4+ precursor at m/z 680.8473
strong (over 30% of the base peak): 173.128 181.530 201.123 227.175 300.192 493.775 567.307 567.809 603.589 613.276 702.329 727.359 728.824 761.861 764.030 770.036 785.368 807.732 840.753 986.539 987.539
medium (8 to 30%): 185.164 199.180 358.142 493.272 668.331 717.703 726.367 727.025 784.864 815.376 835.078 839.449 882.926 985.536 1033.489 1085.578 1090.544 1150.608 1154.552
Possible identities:
1) SLVIELDK[Carboxymethyl]ELYGPDNHLVEWHR, 0.70
Annotation:
726.367 y5
839.449 y6
1090.544 y8
761.861 y12++
882.926 y14++
1033.489 y16++
727.025 y17+++
1154.552 y18++
770.036 y18+++
807.732 y19+++
840.753 y20+++
201.123 b2
300.192 b3
1085.578 b9
173.128 a2
727.359 y17+++ isotope

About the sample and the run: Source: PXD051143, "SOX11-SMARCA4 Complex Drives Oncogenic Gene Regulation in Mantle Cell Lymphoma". Biological source: Homo sapiens. Recorded for this sample: strain: JVM2; material: nuclear protein extract; genotype: BioID2-SOX11 fusion; treatment: doxycycline 0.1 ug/mL and biotin 50 uM; time: 24 h; extract: streptavidin pull-down of biotinylated proteins. Proteins were proteolysed with trypsin. Recorded with HCD fragmentation (instrument: Orbitrap Fusion Lumos).